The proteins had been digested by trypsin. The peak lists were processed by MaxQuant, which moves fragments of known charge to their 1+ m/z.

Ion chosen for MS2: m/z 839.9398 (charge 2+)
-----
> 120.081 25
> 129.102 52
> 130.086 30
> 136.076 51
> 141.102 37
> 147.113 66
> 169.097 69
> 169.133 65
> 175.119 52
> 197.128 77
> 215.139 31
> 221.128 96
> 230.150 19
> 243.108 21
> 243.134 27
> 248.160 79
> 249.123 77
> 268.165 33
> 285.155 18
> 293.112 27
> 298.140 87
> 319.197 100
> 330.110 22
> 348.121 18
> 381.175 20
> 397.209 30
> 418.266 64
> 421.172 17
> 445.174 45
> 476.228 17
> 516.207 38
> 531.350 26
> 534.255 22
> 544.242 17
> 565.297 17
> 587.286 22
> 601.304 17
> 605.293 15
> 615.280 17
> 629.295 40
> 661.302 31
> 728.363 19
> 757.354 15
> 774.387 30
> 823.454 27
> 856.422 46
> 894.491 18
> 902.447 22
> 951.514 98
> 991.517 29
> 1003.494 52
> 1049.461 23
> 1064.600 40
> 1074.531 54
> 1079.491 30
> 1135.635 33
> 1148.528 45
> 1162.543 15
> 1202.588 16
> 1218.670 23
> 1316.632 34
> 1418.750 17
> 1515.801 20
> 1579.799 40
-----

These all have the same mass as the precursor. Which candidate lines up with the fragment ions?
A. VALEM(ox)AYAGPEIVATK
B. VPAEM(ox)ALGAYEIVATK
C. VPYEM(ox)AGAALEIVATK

Pick B, VPAEM(ox)ALGAYEIVATK.

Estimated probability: 99%
Annotated peaks:
mz,ion
129.102,y1-H2O
130.086,y1-NH3
136.076,immonium Y
141.102,internal-PA-CO
147.113,y1
169.097,internal-PA
169.133,a2
197.128,b2
215.139,internal-EI-CO
230.150,y2-H2O
243.134,internal-EI
248.160,y2
268.165,b3
293.112,internal-YE
298.140,internal-PAE
319.197,y3
330.110,internal-AEM(ox)-H2O
348.121,internal-AEM(ox)
397.209,b4
418.266,y4
421.172,internal-GAYE
445.174,internal-PAEM(ox)
531.350,y5
544.242,b5
587.286,a6
615.280,b6
629.295,internal-PAEM(ox)AL
728.363,b7
823.454,y7
856.422,b9
894.491,y8
951.514,y9
1064.600,y10
1135.635,y11
1148.528,b11
1218.670,y12-CH4SO
1418.750,y14-CH4SO
1515.801,y15-CH4SO
1579.799,y15